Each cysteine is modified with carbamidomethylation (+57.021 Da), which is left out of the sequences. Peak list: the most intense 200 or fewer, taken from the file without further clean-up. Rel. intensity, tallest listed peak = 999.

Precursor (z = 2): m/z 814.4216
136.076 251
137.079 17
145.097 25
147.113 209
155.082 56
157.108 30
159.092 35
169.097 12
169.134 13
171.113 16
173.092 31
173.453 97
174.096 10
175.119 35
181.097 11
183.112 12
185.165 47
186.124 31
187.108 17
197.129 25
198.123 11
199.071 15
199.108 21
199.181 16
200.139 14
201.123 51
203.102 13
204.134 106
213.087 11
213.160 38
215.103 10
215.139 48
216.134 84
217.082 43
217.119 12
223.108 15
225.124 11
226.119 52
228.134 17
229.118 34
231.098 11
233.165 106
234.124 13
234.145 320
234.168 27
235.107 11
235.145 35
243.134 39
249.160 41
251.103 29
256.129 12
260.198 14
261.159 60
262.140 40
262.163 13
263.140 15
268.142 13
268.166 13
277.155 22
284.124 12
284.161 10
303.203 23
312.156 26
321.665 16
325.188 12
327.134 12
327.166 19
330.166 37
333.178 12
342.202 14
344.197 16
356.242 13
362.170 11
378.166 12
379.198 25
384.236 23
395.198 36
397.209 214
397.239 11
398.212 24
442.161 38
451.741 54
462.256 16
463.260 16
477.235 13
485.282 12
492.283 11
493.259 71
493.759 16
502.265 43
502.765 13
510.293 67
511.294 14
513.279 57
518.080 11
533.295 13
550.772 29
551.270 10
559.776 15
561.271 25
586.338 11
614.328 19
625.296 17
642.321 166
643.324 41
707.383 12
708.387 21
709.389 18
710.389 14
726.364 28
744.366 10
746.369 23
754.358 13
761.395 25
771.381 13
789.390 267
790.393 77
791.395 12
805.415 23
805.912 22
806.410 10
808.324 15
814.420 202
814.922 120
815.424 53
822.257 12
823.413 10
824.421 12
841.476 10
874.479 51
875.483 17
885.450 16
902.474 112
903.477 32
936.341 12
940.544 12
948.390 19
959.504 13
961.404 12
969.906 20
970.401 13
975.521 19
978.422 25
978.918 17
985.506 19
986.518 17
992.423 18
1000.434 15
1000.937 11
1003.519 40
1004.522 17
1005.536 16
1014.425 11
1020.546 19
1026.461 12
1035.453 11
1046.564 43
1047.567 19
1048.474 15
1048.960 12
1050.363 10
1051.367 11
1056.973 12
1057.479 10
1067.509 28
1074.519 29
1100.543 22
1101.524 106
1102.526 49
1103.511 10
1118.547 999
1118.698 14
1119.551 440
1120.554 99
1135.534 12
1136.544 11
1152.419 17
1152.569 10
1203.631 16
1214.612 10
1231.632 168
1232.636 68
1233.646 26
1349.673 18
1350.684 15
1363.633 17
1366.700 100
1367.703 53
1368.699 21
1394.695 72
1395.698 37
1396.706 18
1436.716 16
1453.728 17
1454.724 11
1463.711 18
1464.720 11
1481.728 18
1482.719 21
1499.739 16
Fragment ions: y1 +K 147.113, y2 +S 234.145, y3 +Y 397.209, y4 +I 510.293, y6 +TD 726.364, b3 +RQV 384.236, b4 +E 513.279, b5 +E 642.321, b6 +F 789.390, b6++ 395.198, b7 +L 902.474, b7++ 451.741, b8 +T 1003.519, b8++ 502.265, b9 +D 1118.547, b9++ 559.776, b10 +I 1231.632, b11 +Y 1394.695, b12 +S 1481.728, y2-H2O 216.134, y2-NH3 217.119, y3-H2O 379.198, y4-H2O 492.283, y12-H2O 1453.728, b2-NH3 268.142, b5-NH3 625.296, b6-H2O 771.381, b7-NH3 885.450, b8-H2O 985.506, b9-H2O 1100.543, b9-NH3 1101.524, b9-H2O++ 550.772, b10-NH3 1214.612, b12-H2O 1463.711, a3 356.242, a4 485.282, a5 614.328, a6 761.395, a7 874.479, a8 975.521, a10 1203.631, a11 1366.700, p-H2O++ 805.415, p++ 814.420, internal-LT-H2O 197.129, internal-TD-H2O 199.071, internal-QV-CO 200.139, internal-VE-CO 201.123, internal-LT 215.139, internal-TD 217.082, internal-YS-CO 223.108, internal-QV 228.134, internal-VE 229.118, internal-FL-CO 233.165, internal-IY-CO 249.160, internal-YS 251.103, internal-FL 261.159, internal-IY 277.155, internal-LTD-H2O 312.156, internal-LTD 330.166, internal-FLTD 477.235, immonium Y 136.076, immonium Y isotope 137.079, internal-FL-CO isotope 234.168, internal-FL isotope 262.163, y3 isotope 398.212, b8++ isotope 502.765, y4 isotope 511.294, b9-H2O++ isotope 551.270, b5 isotope 643.324, b6 isotope 790.393, b6 2nd isotope 791.395, p-H2O++ isotope 805.912, p-H2O++ 2nd isotope 806.410, p++ isotope 814.922, p++ 2nd isotope 815.424, a7 isotope 875.483, b7 isotope 903.477, b8-H2O isotope 986.518, b8 isotope 1004.522, b9-NH3 isotope 1102.526, b9 isotope 1119.551, b9 2nd isotope 1120.554, b10 isotope 1232.636, b10 2nd isotope 1233.646, a11 isotope 1367.703, a11 2nd isotope 1368.699, b11 isotope 1395.698, b11 2nd isotope 1396.706, y12-H2O isotope 1454.724, b12-H2O isotope 1464.720
Candidate: RQVEEFLTDIYSK, 99%
Modified residues: none
Share of listed intensity explained: 74%
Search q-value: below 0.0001
Source protein: Putative glycolate oxidase, subunit GlcD (glcD, D5REL4)
Precursor neutral mass: 1626.829 Da
Residues the ladder does not order: R1-V3

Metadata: Organism of origin: Fusobacterium nucleatum subsp. nucleatum ATCC 23726. Sample conditions: strain: ATCC 23726; material: cells; genome: NZ_CP028109.1. Proteolysis was carried out with trypsin. Fragmentation was carried out by HCD, with Orbitrap Fusion as the instrument.